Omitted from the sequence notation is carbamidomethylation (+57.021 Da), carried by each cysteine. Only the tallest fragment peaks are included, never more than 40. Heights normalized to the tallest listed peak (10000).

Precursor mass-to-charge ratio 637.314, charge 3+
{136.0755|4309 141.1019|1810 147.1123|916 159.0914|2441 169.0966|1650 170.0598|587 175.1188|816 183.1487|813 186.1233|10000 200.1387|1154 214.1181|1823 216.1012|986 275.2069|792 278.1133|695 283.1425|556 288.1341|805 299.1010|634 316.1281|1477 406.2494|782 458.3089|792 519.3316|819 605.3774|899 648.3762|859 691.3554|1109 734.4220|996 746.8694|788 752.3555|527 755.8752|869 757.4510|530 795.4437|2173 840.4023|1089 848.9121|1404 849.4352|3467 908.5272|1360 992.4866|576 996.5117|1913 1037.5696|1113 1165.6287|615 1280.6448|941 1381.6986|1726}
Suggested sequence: NVWETDQELFELMKK
Match confidence: near certain, 99%
Close rivals: none found
Mods: none
Formula: C86H132N20O27S
Theoretical neutral mass: 1908.9292 Da
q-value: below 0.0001
Precursor neutral mass: 1908.920 Da
Residues whose order the peaks leave open: N1-V2
Labelled peaks: 186.1233 [a2], 159.0914 [imm W], 795.4437 [y6], 214.1181 [b2], 1381.6986 [y11], 316.1281 [int(WE)], 848.9121 [y13++], 908.5272 [y7], 1037.5696 [y8], 691.3554 [y11++], 840.4023 [y13-NH3++], 1280.6448 [y10], 147.1123 [y1], 755.8752 [y12++], 648.3762 [y5], 519.3316 [y4], 288.1341 [int(WE-CO)], 275.2069 [y2], 746.8694 [y12-H2O++], 406.2494 [y3], 1165.6287 [y9]

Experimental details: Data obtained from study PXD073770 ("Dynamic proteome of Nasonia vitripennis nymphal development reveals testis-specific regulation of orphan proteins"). Organism(s): Nasonia vitripennis. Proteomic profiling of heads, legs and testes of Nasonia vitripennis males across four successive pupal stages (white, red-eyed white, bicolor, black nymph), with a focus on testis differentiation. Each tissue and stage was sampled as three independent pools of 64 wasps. The enzyme used for digestion was trypsin. Instrument = Q Exactive HF.